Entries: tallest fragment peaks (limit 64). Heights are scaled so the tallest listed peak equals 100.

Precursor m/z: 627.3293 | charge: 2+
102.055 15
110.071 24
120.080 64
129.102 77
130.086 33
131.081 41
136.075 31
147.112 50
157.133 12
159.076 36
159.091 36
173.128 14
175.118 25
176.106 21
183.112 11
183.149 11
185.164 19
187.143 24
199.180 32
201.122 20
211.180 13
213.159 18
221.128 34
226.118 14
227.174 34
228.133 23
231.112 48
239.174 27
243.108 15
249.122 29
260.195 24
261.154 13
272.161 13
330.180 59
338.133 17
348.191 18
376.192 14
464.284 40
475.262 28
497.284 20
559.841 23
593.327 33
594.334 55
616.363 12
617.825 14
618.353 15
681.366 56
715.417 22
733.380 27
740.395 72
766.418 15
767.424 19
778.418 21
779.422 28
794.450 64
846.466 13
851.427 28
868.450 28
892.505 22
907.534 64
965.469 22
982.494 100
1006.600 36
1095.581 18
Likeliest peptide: SAINQFEGFIK
Posterior probability: 99%
Modified residues: none; Molecular formula: C58H88N14O17; Error: -0.9 ppm; Intensity explained: 37%; Protein's organism: Vibrio cholerae
Annotated peaks:
102.055 15 E immonium
110.071 24 unknown
120.080 64 F immonium
129.102 77 y1-H2O
130.086 33 y1-NH3
131.081 41 a2
136.075 31 unknown
147.112 50 y1
157.133 12 unknown
159.076 36 b2
159.091 36 unknown
173.128 14 unknown
175.118 25 unknown
176.106 21 unknown
183.112 11 unknown
183.149 11 unknown
185.164 19 unknown
187.143 24 unknown
199.180 32 unknown
201.122 20 unknown
211.180 13 unknown
213.159 18 unknown
221.128 34 unknown
226.118 14 unknown
227.174 34 unknown
228.133 23 unknown
231.112 48 unknown
239.174 27 unknown
243.108 15 unknown
249.122 29 unknown
260.195 24 y2
261.154 13 unknown
272.161 13 b3
330.180 59 unknown
338.133 17 unknown
348.191 18 unknown
376.192 14 unknown
464.284 40 y4
475.262 28 unknown
497.284 20 unknown
559.841 23 unknown
593.327 33 y5
594.334 55 unknown
616.363 12 unknown
617.825 14 unknown
618.353 15 unknown
681.366 56 unknown
715.417 22 unknown
733.380 27 unknown
740.395 72 y6
766.418 15 unknown
767.424 19 unknown
778.418 21 unknown
779.422 28 unknown
794.450 64 unknown
846.466 13 unknown
851.427 28 y7-NH3
868.450 28 y7
892.505 22 unknown
907.534 64 unknown
965.469 22 y8-NH3
982.494 100 y8
1006.600 36 unknown
1095.581 18 y9

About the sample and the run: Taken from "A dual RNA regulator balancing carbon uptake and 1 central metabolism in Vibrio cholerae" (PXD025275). Taxon: Vibrio cholerae O1 biovar El Tor str. N16961. Co-immunoprecipitation proteomics to identify proteins binding the small protein VcdP in Vibrio cholerae. Wild-type cells carrying an empty vector control or a SPA-tagged VcdP over-expression plasmid were pulled down with anti-FLAG antibody, in three replicates each. The sample: material: cell lysate immunoprecipitate; genotype: wild type with SPA-tagged vcdP over-expression plasmid; treatment: anti-FLAG pull-down; medium: LB; time: mid-log phase. The peptides result from digestion with trypsin. Note that the data were acquired on Q Exactive Plus with HCD fragmentation.